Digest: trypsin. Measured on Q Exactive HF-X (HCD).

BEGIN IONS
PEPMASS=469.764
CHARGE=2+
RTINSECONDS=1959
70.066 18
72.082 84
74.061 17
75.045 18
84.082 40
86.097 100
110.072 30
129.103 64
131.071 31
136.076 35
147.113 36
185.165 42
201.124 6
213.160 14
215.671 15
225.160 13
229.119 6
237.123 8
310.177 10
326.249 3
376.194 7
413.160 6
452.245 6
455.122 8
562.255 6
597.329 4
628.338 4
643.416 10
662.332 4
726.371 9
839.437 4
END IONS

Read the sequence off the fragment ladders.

Neutral mass 937.513 Da (precursor m/z 469.764, 2+).

y ladder (C-terminus first), start = water + proton (19.018):
y1 147.113: +128.095 = K
y2 310.177: +163.064 = Y
y(n) 597.329: +287.152 = a gap consistent with M + R
y(n) 726.371: +129.042 = E
y(n) 839.437: +113.066 = L/I
From the final y ion to the whole peptide (MH+): 99.08 = V

Together the steps give VLE[287.152]YK, with each open stretch written as its mass. L stands for leucine or isoleucine, which have the same mass.

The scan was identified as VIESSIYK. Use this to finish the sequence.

287.152 = SSI (calculated 287.148)
Whole peptide: calculated 937.512 Da, measured 937.513.

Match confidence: secure
Annotated peaks:
* 72.082 = immonium V
* 84.082 = immonium K-NH3
* 86.097 = immonium L/I
* 129.103 = y1-H2O
* 136.076 = immonium Y
* 147.113 = y1
* 185.165 = a2
* 201.124 = internal SI
* 213.160 = b2
* 310.177 = y2
* 597.329 = y5
* 726.371 = y6
* 839.437 = y7